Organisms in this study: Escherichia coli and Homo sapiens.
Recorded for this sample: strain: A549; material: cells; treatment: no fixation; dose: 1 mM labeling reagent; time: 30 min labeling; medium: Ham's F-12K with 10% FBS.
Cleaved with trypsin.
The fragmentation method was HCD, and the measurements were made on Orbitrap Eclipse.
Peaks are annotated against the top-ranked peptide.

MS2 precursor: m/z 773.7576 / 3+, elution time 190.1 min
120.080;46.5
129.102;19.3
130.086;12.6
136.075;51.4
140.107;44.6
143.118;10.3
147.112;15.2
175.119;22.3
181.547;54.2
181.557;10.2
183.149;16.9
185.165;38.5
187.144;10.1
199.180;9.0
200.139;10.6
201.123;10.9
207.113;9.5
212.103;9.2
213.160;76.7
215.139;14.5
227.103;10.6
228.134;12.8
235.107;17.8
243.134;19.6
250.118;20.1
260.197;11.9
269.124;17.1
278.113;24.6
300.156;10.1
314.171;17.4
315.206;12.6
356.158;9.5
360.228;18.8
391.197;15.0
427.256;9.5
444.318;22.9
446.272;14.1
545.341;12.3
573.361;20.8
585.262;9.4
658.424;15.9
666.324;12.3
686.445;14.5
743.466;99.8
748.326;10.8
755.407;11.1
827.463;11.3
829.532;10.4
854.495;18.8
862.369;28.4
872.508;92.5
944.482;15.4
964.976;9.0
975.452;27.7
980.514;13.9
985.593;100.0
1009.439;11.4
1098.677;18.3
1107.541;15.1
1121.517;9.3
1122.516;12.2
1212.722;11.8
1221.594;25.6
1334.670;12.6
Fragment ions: 120.080 is imm F, 129.102 is y1-H2O, 130.086 is y1-NH3, 136.075 is imm Y, 147.112 is y1, 185.165 is a2, 200.139 is NI-CO internal, 213.160 is b2, 215.139 is LE-CO internal, 228.134 is NI internal, 243.134 is LE internal, 250.118 is YN-CO internal, 260.197 is y2, 269.124 is PGN internal, 278.113 is YN internal, 300.156 is LEG internal, 314.171 is EK(+56.03) internal, 356.158 is PGNS internal, 360.228 is b3, 391.197 is YNI internal, 427.256 is LEK(+56.03) internal, 444.318 is y3, 573.361 is y4, 585.262 is PGNSTQ internal, 686.445 is y5, 743.466 is y6, 854.495 is y7-H2O, 872.508 is y7, 944.482 is b9, 980.514 is y17^2+, 985.593 is y8, 1098.677 is y9, 1107.541 is b10, 1212.722 is y10, 1221.594 is b11, 1334.670 is b12
Proposed peptides:
- VLFPGNSTQYNILEGLEK(+56.03)LK, probability 90%
Modified residues: propionylation on K18
Calculated mass: 2318.2522 Da
Backbone bonds with an ion: 13 of 19
Source protein: Microtubule-associated protein 1B (MAP1B, P46821)
Precursor neutral mass: 2318.251 Da
Residues whose order the peaks leave open: V1-L2, P4-Q9